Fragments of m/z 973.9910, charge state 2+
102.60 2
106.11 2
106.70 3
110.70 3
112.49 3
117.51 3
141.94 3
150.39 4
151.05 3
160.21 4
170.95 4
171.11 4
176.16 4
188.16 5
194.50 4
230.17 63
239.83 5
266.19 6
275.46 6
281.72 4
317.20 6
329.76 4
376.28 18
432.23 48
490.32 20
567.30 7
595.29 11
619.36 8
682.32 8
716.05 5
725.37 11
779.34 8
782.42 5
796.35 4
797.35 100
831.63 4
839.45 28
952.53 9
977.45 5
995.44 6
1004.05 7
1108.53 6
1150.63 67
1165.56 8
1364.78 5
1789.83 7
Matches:
- (tmt)-SDYSDPTIGYENK(tmt) (near certain)
Formula: C80[13C]8H133N17[15N]2O30; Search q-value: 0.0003; Neutral mass: 1945.967 Da; Residues whose order the peaks leave open: P6-T7
Fragment assignments:
797.35 b5
1150.63 y8
230.17 tag ion
432.23 b2
839.45 y5
490.32 y2
376.28 y1
595.29 b3
952.53 y6
619.36 y3
779.34 b5-H2O
1165.56 b9
682.32 b4
567.30 a3
1108.53 b8
995.44 b7
317.20 b1
782.42 y4
977.45 b7-H2O
171.11 int IG

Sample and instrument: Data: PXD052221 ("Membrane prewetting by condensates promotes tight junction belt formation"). Species: Canis lupus familiaris. Sample conditions: strain: MDCK-II. Proteins were cut into peptides with trypsin. The instrument used was Orbitrap Fusion Lumos.